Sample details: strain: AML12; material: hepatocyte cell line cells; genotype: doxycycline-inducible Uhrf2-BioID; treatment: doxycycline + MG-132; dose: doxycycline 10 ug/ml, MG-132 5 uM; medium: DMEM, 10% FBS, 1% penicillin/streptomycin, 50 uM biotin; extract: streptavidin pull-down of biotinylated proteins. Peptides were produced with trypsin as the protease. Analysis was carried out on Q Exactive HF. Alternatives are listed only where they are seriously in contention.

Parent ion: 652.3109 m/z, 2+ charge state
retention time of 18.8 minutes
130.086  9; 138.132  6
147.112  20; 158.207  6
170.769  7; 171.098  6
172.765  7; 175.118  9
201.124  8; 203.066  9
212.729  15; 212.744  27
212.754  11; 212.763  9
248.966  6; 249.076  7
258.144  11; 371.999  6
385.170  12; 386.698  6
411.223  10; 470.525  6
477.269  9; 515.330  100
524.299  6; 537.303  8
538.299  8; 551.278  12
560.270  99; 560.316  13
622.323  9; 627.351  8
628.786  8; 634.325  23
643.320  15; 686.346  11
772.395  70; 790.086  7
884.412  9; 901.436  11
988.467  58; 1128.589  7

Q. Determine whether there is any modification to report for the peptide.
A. None to report.

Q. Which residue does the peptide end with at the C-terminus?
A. Lysine (K)

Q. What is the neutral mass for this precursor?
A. Neutral mass = 2 × (m/z − 1.00728) = 1302.607 Da.

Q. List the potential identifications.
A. SDISEPDREQK
Reliability: 99%

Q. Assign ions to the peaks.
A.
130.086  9 [y1-NH3]; 138.132  6 [n/a]
147.112  20 [y1]; 158.207  6 [n/a]
170.769  7 [n/a]; 171.098  6 [n/a]
172.765  7 [n/a]; 175.118  9 [n/a]
201.124  8 [n/a]; 203.066  9 [b2]
212.729  15 [n/a]; 212.744  27 [n/a]
212.754  11 [n/a]; 212.763  9 [n/a]
248.966  6 [n/a]; 249.076  7 [n/a]
258.144  11 [y2-NH3]; 371.999  6 [n/a]
385.170  12 [b4-H2O]; 386.698  6 [y6++]
411.223  10 [n/a]; 470.525  6 [n/a]
477.269  9 [n/a]; 515.330  100 [n/a]
524.299  6 [n/a]; 537.303  8 [n/a]
538.299  8 [n/a]; 551.278  12 [y9++]
560.270  99 [n/a]; 560.316  13 [y4]
622.323  9 [n/a]; 627.351  8 [n/a]
628.786  8 [n/a]; 634.325  23 [n/a]
643.320  15 [n/a]; 686.346  11 [n/a]
772.395  70 [y6]; 790.086  7 [n/a]
884.412  9 [y7-NH3]; 901.436  11 [y7]
988.467  58 [y8]; 1128.589  7 [n/a]

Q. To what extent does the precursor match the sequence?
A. Theory gives m/z 652.3099; the error is then +1.6 ppm.

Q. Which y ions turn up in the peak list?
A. y1, y4, y6, y7, y8 and y9.

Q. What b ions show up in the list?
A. b2.